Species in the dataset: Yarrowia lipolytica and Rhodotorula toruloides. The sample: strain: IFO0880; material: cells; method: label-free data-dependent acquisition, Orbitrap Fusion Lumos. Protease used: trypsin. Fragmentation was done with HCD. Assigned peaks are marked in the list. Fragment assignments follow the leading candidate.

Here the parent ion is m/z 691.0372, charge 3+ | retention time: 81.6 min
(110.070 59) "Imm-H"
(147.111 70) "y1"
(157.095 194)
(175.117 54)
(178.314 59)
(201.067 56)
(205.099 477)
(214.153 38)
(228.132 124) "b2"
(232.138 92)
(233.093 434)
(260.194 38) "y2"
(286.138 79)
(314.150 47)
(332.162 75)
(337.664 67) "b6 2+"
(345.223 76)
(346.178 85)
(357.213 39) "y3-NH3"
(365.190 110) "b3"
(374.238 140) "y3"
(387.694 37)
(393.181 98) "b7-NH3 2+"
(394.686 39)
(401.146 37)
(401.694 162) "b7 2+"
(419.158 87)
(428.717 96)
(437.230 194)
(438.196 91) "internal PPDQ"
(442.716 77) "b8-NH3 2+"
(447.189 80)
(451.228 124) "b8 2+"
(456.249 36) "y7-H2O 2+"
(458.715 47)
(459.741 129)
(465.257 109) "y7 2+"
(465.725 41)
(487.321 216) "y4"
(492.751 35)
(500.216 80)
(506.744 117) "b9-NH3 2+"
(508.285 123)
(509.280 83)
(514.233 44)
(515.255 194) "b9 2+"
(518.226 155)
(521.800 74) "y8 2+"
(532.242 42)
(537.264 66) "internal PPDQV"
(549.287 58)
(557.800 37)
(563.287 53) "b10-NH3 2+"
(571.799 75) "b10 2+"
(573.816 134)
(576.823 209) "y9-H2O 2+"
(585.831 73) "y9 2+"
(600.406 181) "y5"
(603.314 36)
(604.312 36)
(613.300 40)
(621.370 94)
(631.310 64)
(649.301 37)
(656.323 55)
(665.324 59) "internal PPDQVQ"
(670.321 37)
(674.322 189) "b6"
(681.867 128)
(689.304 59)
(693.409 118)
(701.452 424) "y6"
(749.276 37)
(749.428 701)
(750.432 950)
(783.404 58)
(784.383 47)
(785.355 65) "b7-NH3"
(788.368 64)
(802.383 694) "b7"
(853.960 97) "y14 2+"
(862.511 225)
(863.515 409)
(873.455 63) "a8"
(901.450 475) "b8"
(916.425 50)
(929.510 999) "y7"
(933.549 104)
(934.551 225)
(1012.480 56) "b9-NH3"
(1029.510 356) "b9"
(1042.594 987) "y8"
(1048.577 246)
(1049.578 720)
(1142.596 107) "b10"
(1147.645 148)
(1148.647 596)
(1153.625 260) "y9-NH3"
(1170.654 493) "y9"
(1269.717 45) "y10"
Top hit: LNHPPDQVQLC(nem)TLLNIK
Confidence in the match: 0.99
Formula: C92H151N25O27S
Calculated monoisotopic mass: 2070.0932 Da
Precursor mass error: -1.7 ppm
Explained intensity: 48%
Bonds covered: 13 of 16
Residues whose order the peaks leave open: L1-N2, P4-D6
Probably co-isolated: TMVDAIGALYLGR (2+, m/z 690.37): 175.117 (y1), 232.138 (y2), 233.093 (b2), 332.162 (b3), 345.223 (y3), 447.189 (b4), 508.285 (y4), 518.226 (b5), 621.370 (y5), 631.310 (b6), 749.428 (y7), 862.511 (y8), 933.549 (y9), 1048.577 (y10), 1147.645 (y11)